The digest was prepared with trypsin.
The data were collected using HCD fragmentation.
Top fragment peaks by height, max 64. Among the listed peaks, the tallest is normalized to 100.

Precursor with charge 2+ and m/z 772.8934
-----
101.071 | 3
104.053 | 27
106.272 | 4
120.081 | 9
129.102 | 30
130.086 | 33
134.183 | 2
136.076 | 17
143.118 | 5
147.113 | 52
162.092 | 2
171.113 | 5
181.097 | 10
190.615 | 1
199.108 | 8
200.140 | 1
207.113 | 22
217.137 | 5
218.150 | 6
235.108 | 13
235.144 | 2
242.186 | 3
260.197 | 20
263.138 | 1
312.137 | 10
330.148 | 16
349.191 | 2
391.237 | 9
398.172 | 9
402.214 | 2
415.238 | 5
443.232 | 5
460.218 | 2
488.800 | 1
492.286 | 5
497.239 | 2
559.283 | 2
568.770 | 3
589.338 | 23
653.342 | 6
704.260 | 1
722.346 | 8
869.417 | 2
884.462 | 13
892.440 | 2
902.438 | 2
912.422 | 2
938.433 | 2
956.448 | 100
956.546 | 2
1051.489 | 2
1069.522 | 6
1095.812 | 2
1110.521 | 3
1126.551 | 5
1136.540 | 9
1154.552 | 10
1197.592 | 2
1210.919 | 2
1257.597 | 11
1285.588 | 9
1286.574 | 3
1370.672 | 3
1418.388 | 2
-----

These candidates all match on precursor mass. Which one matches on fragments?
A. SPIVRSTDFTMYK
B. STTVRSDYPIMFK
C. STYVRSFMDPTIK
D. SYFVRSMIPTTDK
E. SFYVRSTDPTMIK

E
The counts of b and y ions that match are 1 for A, 1 for B, 3 for C, 5 for D and 13 for E.

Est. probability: 0.99
Annotation:
y1 +K: 147.113
y2 +I: 260.197
y3 +M: 391.237
y4 +T: 492.286
y5 +P: 589.338
y8 +STD: 892.440
b2 +SF: 235.108
b3 +Y: 398.172
b4 +V: 497.239
b5 +R: 653.342
b8 +STD: 956.448
b10 +PT: 1154.552
b11 +M: 1285.588
y1-H2O: 129.102
y1-NH3: 130.086
y2-H2O: 242.186
b8-H2O: 938.433
b10-H2O: 1136.540
b10-H2O++: 568.770
a2: 207.113
a10: 1126.551
a11: 1257.597
int. PT-CO: 171.113
int. PT-H2O: 181.097
int. PT: 199.108
int. YV-CO: 235.144
int. YV: 263.138
int. PTM-H2O: 312.137
int. PTM: 330.148
int. PTMI: 443.232
int. RSTD: 460.218
Imm-M: 104.053
Imm-F: 120.081
Imm-Y: 136.076